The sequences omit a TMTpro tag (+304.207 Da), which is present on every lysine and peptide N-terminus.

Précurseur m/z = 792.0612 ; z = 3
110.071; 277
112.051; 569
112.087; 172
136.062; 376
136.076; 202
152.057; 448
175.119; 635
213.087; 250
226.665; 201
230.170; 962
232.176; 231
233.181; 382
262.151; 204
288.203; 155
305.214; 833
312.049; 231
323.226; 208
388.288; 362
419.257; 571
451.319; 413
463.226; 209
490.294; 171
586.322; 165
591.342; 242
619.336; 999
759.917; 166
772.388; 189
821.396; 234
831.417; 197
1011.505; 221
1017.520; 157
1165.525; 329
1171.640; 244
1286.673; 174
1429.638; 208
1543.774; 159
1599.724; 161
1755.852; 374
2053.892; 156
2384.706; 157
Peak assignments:
* 175.119 = y1
* 262.151 = y2
* 463.226 = y4
* 1171.640 = y7
* 586.322 = y7^2+
* 1286.673 = y8
* 1543.774 = y10
* 772.388 = y10^2+
* 1755.852 = y12
* 419.257 = b1
* 490.294 = b2
* 619.336 = b3
* 831.417 = b5
* 591.342 = a3
* 112.087 = Imm-R-NH3
* 305.214 = tag ion
Likeliest peptide: NAEPDEQDFEKSNSR
Reliability: confident
Alternative assignments: -
Chemical formula: C87[13C]14H158N24[15N]4O37
Calculated mass: 2373.1694 Da
Error: -3.2 ppm
Matched intensity: 44%
Backbone bonds with an ion: 9 of 14
From protein: Elongin-A (ELOA, Q14241)
Protein positions: 81-95
Precursor neutral mass: 2373.162 Da

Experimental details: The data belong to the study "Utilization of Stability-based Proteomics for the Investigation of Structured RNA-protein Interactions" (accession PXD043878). This sample is of Homo sapiens origin. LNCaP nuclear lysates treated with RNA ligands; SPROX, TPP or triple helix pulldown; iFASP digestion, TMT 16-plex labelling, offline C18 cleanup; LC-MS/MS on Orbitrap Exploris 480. Sample conditions: strain: LNCaP; material: nuclear lysate. The digesting enzyme was trypsin. Spectra were recorded on Orbitrap Exploris 480 using HCD fragmentation.